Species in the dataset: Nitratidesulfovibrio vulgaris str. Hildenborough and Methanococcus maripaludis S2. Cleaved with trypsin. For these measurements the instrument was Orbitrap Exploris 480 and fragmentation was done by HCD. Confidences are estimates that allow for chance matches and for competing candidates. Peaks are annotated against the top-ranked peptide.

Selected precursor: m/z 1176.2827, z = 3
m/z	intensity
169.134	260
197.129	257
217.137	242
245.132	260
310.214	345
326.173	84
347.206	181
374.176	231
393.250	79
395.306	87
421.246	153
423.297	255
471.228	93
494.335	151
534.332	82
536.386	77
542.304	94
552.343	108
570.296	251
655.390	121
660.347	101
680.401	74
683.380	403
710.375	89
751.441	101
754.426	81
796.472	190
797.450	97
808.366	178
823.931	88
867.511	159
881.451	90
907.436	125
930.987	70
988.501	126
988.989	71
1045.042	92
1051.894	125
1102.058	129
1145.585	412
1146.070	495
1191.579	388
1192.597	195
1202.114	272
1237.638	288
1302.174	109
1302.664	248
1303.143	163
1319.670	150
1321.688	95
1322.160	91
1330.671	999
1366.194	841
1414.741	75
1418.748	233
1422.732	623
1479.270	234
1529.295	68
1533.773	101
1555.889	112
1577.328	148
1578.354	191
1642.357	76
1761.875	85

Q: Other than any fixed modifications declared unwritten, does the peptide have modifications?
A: None.

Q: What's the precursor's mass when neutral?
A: 3525.826 Da = 3 × (m/z − 1.00728).

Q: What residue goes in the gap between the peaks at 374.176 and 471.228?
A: Observed difference: 97.052. Matching residue: proline (P). Residue mass: 97.053.

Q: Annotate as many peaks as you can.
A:
y3 347.206
y7 808.366
y8 907.436
y12 1191.579
y13 1319.670
y13^2 660.347
y14 1418.748
y15 1533.773
y16^2 823.931
y17 1761.875
y17^2 881.451
y18^2 930.987
y19^2 988.501
y20^2 1045.042
y21^2 1102.058
y22^2 1145.585
y23^2 1202.114
y24^2 1237.638
y25^2 1302.174
y26^2 1330.671
y27^2 1366.194
y28^2 1422.732
y29^2 1479.270
y31^2 1577.328
y31^3 1051.894
b2 245.132
b3 374.176
b4 471.228
b5 570.296
b6 683.380
b7 796.472
b8 867.511
y13-17 1302.664
y26-18^2 1321.688
y26-17^2 1322.160
a2 217.137
a5 542.304
a6 655.390
int(PV-28) 169.134
int(PV) 197.129
int(PVI) 310.214
int(EPV) 326.173
int(PVIL) 423.297
int(PVILA) 494.335

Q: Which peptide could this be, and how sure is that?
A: LMEPVILAGEALSNIDVDIDVKGGGIVSQMDATR - 99%